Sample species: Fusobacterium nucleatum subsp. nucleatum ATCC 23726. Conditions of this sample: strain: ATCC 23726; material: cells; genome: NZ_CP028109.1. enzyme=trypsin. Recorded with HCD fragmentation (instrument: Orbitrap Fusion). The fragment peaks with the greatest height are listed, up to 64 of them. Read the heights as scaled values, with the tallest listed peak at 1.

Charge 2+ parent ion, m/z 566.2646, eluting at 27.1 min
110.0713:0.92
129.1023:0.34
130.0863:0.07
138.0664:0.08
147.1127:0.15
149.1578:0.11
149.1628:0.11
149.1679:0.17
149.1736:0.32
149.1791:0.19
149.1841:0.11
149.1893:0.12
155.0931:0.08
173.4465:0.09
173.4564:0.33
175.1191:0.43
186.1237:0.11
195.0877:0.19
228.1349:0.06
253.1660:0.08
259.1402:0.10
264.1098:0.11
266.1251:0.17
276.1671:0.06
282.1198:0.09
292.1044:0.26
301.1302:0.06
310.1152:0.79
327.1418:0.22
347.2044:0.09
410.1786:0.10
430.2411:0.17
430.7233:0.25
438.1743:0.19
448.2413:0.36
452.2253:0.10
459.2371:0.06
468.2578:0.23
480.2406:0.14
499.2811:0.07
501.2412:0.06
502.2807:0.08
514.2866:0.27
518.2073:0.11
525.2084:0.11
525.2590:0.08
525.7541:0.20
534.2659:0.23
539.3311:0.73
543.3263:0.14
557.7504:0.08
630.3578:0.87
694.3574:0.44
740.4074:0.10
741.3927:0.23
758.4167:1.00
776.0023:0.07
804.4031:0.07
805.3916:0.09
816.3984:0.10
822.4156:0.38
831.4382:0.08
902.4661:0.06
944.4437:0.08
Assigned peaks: y1 +R 175.1191 | y2 +T 276.1671 | y3 +A 347.2044 | y6 +SLM[+15.9949] 694.3574 | y7 +Q 822.4156 | y8^2+ +H 480.2406 | b3 +DGH 310.1152 | b4 +Q 438.1743 | b5 +S 525.2084 | y2-NH3 259.1402 | y4-CH4SO 430.2411 | y5-CH4SO 543.3263 | y6-CH4SO 630.3578 | y7-CH4SO 758.4167 | y7-H2O 804.4031 | y7-NH3 805.3916 | y8-CH4SO^2+ 448.2413 | b3-H2O 292.1044 | a3 282.1198 | a4 410.1786 | precursor-CH4SO^2+ 534.2659 | precursor-NH3^2+ 557.7504 | imm H 110.0713
Likeliest peptide: DGHQSLM[+15.9949]ATR (confidence 99%)
Formula: C44H74N16O17S; Monoisotopic mass: 1130.5139 Da; Precursor mass error: +0.7 ppm; Share of listed intensity explained: 53%; Bonds covered: 7 of 9; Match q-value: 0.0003